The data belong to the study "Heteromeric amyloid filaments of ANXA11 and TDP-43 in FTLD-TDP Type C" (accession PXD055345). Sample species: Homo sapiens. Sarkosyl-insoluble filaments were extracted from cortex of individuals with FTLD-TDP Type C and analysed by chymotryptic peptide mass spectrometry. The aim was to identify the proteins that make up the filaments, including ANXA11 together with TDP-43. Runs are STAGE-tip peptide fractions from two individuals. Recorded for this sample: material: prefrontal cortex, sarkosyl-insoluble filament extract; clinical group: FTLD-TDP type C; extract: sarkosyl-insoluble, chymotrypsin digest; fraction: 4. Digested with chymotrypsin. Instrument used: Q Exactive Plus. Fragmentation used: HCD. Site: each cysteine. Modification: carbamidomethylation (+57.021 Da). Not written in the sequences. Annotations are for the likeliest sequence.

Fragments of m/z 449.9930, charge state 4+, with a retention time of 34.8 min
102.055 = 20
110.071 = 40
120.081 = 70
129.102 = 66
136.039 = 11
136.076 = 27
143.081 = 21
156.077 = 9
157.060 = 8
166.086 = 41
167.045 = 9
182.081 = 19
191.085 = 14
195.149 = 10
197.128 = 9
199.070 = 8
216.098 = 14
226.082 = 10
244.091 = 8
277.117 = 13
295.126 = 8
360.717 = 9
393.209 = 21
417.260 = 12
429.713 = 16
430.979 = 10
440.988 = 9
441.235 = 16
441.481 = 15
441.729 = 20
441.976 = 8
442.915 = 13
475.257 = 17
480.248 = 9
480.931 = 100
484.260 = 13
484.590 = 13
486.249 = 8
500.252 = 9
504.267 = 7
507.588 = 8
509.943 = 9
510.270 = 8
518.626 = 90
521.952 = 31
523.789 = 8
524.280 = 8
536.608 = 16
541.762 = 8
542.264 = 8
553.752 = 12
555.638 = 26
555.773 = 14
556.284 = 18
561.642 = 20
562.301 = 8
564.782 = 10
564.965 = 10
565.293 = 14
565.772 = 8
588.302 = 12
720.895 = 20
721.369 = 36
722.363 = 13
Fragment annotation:
102.055,imm(E)
110.071,imm(H)
120.081,imm(F)
166.086,y1
216.098,a2
226.082,b2-H2O
244.091,b2
429.713,y7++
442.915,y11+++
480.931,y12+++
486.249,y8++
518.626,y13+++
542.264,b5
561.642,y14+++
720.895,y12++
721.369,y6
First choice: NEINARKIHGERNVF (very high)
Modifications: none; Theoretical neutral mass: 1795.9442 Da; Precursor mass error: -0.7 ppm; Share of listed intensity explained: 44%; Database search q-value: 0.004; Measured neutral mass: 1795.943 Da; Stretches of unproven order: R6-K7, G10-V14